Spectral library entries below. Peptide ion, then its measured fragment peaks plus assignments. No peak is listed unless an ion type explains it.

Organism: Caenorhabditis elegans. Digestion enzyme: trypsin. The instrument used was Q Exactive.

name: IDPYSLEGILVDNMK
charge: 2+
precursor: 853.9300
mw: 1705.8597
x: [129.1019, 136.0755, 261.1227, 348.1554, 507.2260, 590.2775, 606.2860, 719.3753, 739.8754, 889.4779, 1018.5272, 1131.6060, 1218.6383]
height: [35, 35, 22, 20, 26, 18, 23, 69, 25, 100, 25, 27, 69]
annotation: ["y1-H2O", "immonium Y", "y2-NH3", "int(PYS)", "y4", "int(PYSLE)", "y5", "y6", "y13^2", "y8", "y9", "y10", "y11"]
Confidence: strong

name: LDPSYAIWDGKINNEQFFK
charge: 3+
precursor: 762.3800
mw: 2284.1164
x: [157.0966, 167.0817, 185.0919, 201.1231, 229.1184, 235.1069, 294.1809, 302.1138, 322.1383, 330.1444, 348.1553, 419.1913, 441.2469, 487.2285, 532.2762, 569.3077, 576.2730, 612.8220, 647.2948, 670.3337, 670.8348, 698.3608, 754.8729, 812.3885, 819.9141, 846.4370, 855.4363, 926.4359, 936.9691, 1039.5297, 1086.5085, 1224.6483, 1339.6718, 1525.7410]
height: [37, 10, 52, 51, 51, 14, 27, 6, 23, 31, 43, 100, 30, 8, 30, 11, 8, 31, 8, 28, 31, 7, 10, 11, 65, 19, 87, 62, 76, 41, 11, 50, 36, 39]
annotation: ["int(PS-CO)", "int(PS-H2O)", "int(PS)", "a2", "b2", "int(YA)", "y2", "int(WD)", "int(SYA)", "int(PSY-H2O)", "int(PSY)", "int(PSYA)", "y3", "int(WDGK)", "int(PSYAI)", "y4", "b5", "y10^2", "b6", "y11^2", "y11^2 13C", "y5", "y12-NH3^2", "y6", "y13^2", "y14-H2O^2", "y14^2", "y7", "y15^2", "y8", "y18^2", "y10", "y11", "y12"]
Confidence: very strong

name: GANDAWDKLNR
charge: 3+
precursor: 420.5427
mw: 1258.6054
x: [101.0714, 159.0916, 175.1190, 230.0772, 258.1233, 289.1613, 301.1149, 323.1879, 402.2463, 407.7145, 416.2267, 451.7458, 509.2605, 530.3425, 557.7693, 566.2816, 566.7838, 645.3695, 814.4149, 831.4411, 902.4753]
height: [100, 32, 18, 28, 7, 13, 18, 3, 21, 6, 20, 25, 22, 22, 24, 26, 27, 37, 2, 17, 7]
annotation: ["a2", "immonium W", "y1", "int(ND)", "int(AW)", "y2", "int(AND)", "y5^2", "y3", "y6-NH3^2", "y6^2", "y7^2", "y8^2", "y4", "y9-NH3^2", "y9^2", "y9^2 13C", "y5", "y6-NH3", "y6", "y7"]
Confidence: very strong

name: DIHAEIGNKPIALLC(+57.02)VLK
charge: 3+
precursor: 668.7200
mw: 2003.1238
x: [147.1123, 282.1807, 348.1647, 366.1794, 437.2139, 451.2294, 513.8240, 519.2961, 566.2562, 577.8691, 632.3798, 679.3409, 736.3578, 745.4618, 816.5007, 819.9851, 850.4024, 888.5032, 929.5737, 978.4966, 1026.6379]
height: [18, 16, 19, 50, 21, 8, 40, 18, 58, 6, 22, 30, 26, 22, 69, 45, 14, 6, 27, 13, 100]
annotation: ["y1", "int(PIA)", "b3-H2O", "b3", "b4", "int(IHAE)", "y9^2", "y4", "b5", "y10^2", "y5", "b6", "b7", "y6", "y7", "y15^2", "b8", "y16^2", "y8", "b9", "y9"]
Confidence: strong